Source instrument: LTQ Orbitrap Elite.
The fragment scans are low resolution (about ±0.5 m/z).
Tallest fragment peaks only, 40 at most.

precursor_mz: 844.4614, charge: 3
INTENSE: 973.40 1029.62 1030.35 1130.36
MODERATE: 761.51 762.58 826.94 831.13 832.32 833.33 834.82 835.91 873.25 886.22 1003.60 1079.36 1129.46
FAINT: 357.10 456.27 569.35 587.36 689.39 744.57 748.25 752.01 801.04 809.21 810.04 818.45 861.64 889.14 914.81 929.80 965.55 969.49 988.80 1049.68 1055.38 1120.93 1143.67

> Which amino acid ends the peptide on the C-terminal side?
Arginine, symbol R.

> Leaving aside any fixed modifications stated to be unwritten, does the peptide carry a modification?
Yes. Modification entry: carbamidomethylation on C1.

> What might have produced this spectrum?
C[+57.0215]LTVLSLQESGLKVNQPASFAIR (prob. 99%)

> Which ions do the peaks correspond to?
m/z 973.40: y18^2+
m/z 1029.62: y19^2+
m/z 873.25: y16^2+
m/z 1079.36: y20^2+
m/z 761.51: y7
m/z 886.22: b16^2+
m/z 1003.60: y9
m/z 929.80: y17^2+
m/z 744.57: y14^2+
m/z 456.27: b4-H2O
m/z 809.21: y15^2+
m/z 357.10: b3-H2O
m/z 587.36: b5
m/z 569.35: b5-H2O